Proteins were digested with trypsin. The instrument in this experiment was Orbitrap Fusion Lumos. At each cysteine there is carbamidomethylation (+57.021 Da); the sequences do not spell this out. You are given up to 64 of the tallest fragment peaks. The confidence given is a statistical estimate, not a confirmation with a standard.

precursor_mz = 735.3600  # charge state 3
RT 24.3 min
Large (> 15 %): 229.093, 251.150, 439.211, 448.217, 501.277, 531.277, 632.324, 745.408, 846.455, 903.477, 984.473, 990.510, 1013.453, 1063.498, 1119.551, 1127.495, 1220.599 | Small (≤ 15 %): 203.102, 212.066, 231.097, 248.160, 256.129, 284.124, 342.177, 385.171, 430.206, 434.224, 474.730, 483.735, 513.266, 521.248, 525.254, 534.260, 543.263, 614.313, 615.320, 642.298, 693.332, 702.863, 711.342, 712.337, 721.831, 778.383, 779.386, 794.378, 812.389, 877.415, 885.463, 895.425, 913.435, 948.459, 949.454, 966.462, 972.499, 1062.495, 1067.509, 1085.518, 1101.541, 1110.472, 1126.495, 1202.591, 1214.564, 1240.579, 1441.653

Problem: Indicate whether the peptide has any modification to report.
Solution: Nope.

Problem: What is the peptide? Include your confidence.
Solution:
* LHTSNGTTTATESGTITPGETK - 0.99

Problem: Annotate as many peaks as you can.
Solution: y2 (248.160), y4 (434.224), y5 (531.277), y6 (632.324), y7 (745.408), y8 (846.455), y9 (903.477), y10 (990.510), y11 (1119.551), y12 (1220.599), b2 (251.150), b7 (711.342), b8 (812.389), b9 (913.435), b10 (984.473), b11 (1085.518), b11++ (543.263), b12 (1214.564), y5-H2O (513.266), y6-H2O (614.313), y9-H2O (885.463), y10-H2O (972.499), y11-H2O (1101.541), y12-H2O (1202.591), b7-H2O (693.332), b8-H2O (794.378), b9-H2O (895.425), b9-H2O++ (448.217), b10-H2O (966.462), b10-H2O++ (483.735), b11-H2O (1067.509), b11-H2O++ (534.260), b13-H2O++ (642.298), b15-H2O (1441.653), b18-NH3++ (877.415), internal TT (203.102), internal TE (231.097), internal TPG (256.129), internal PGE (284.124), internal TPGE (385.171)
Probable co-eluting peptide: NNLNSM[Oxidation]YNPQTR/2 at m/z 734.33, with b2 (229.093), b3 (342.177), y4 (501.277), y5 (615.320), y6 (778.383), y9 (1126.495)